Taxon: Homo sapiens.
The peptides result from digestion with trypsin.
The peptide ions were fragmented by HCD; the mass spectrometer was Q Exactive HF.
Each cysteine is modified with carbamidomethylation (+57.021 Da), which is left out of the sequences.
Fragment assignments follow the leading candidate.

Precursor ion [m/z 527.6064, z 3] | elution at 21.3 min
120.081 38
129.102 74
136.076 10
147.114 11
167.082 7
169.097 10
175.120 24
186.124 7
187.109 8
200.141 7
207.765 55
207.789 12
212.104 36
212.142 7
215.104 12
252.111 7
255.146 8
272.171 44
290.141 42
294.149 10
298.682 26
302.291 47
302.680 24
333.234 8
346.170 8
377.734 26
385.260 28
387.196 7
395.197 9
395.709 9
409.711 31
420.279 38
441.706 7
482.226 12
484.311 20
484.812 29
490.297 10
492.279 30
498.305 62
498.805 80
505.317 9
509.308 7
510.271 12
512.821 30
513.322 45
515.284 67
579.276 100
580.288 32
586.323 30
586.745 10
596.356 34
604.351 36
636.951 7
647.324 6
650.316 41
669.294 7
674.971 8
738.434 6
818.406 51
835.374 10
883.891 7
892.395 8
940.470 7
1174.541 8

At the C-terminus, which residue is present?
Lysine, written K.

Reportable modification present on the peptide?
Yes - oxidation on M1 and oxidation on M13.

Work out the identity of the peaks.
[(147.11, "y_1 +K"), (294.15, "y_2 +M(ox)"), (395.20, "y_3 +T"), (482.23, "y_4 +S"), (579.28, "y_5 +P"), (290.14, "y_5(2+)"), (650.32, "y_6 +A"), (818.41, "b_7"), (409.71, "b_7(2+)"), (129.10, "y_1-H2O"), (515.28, "y_5-CH4SO"), (212.10, "b_2-CH4SO")]

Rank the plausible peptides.
M(ox)QKEITALAPSTM(ox)K (confidence 99%)